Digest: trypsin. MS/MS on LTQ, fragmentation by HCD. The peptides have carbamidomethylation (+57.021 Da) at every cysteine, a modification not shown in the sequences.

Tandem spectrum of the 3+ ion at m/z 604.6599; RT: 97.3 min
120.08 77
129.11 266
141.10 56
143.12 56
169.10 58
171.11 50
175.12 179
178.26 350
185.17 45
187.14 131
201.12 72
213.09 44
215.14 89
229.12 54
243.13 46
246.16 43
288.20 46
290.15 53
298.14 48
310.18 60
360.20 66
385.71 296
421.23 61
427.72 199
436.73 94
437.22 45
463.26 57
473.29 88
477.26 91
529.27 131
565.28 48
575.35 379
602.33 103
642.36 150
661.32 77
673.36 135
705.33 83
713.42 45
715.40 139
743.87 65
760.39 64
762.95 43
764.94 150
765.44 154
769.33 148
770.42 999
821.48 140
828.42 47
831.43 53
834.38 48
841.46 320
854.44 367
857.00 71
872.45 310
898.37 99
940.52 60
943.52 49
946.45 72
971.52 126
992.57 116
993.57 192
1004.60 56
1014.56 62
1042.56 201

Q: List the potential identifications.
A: RLGSDIETVAPAELGQR
Certainty: almost certain, 99%

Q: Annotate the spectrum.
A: 175.12 [y(1)], 360.20 [y(3)], 473.29 [y(4)], 602.33 [y(5)], 673.36 [y(6)], 770.42 [y(7)], 385.71 [y(7)(2+)], 841.46 [y(8)], 421.23 [y(8)(2+)], 940.52 [y(9)], 529.27 [b(5)], 642.36 [b(6)], 872.45 [b(8)], 436.73 [b(8)(2+)], 971.52 [b(9)], 1042.56 [b(10)], 854.44 [b(8)-H2O], 427.72 [b(8)-H2O(2+)], 477.26 [b(9)-H2O(2+)], 943.52 [a(9)], 1014.56 [a(10)], 141.10 [int(AP-CO)], 143.12 [int(LG-CO)], 169.10 [int(AP)], 171.11 [int(LG)], 201.12 [int(TV)], 215.14 [int(IE-CO)], 229.12 [int(DI)], 243.13 [int(IE)], 298.14 [int(PAE)]

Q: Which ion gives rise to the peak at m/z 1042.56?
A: m/z 1042.56, ion b(10), the first 10 residues (RLGSDIETVA), charge 1+.

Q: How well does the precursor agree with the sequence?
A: The calculated m/z is 604.6585, so the error is +2.3 ppm.

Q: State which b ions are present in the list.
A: b5, b6, b8, b9 and b10.

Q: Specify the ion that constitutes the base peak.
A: The signal at m/z 770.42 corresponds to y(7), namely the last 7 residues (PAELGQR), charge 1+.